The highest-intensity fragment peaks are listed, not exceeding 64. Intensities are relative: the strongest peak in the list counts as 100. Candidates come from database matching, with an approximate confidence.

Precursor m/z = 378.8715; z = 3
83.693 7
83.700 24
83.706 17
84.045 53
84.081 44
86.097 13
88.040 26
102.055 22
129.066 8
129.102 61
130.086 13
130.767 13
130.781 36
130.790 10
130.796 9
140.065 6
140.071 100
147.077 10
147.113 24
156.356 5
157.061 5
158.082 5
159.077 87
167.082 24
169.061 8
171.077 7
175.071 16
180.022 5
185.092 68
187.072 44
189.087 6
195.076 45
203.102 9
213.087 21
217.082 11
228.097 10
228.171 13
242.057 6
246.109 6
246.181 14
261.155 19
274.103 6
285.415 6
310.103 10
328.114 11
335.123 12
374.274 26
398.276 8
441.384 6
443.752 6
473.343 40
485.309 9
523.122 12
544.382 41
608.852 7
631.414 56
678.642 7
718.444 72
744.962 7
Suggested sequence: ETDASSAVKVK (confidence 99%)
PTMs: none
Chemical formula: C47H83N13O19
Monoisotopic mass: 1133.5928 Da
Precursor error: -0.1 ppm
Explained intensity: 46%
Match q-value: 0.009
Species: Homo sapiens
Precursor neutral mass: 1133.593 Da
Assigned peaks: 84.05 -> Imm-E-H2O, 84.08 -> Imm-K-NH3, 88.04 -> Imm-D, 102.06 -> a1, 129.10 -> y1-H2O, 130.09 -> y1-NH3, 147.11 -> y1, 203.10 -> a2, 213.09 -> b2-H2O, 228.10 -> int. ASS-H2O, 228.17 -> y2-H2O, 246.11 -> int. ASS, 246.18 -> y2, 274.10 -> int. DAS, 328.11 -> b3-H2O, 374.27 -> y3, 398.28 -> int. AVKV, 443.75 -> y9-H2O²⁺, 473.34 -> y4, 544.38 -> y5, 631.41 -> y6, 718.44 -> y7

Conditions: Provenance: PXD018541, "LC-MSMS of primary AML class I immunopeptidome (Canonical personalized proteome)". The sample was sourced from Homo sapiens. Sample details: material: leukemic blasts; clinical group: acute myeloid leukemia; extract: MHC class I peptides. No protease step here; the peptides were measured undigested. Data were collected on Q Exactive HF.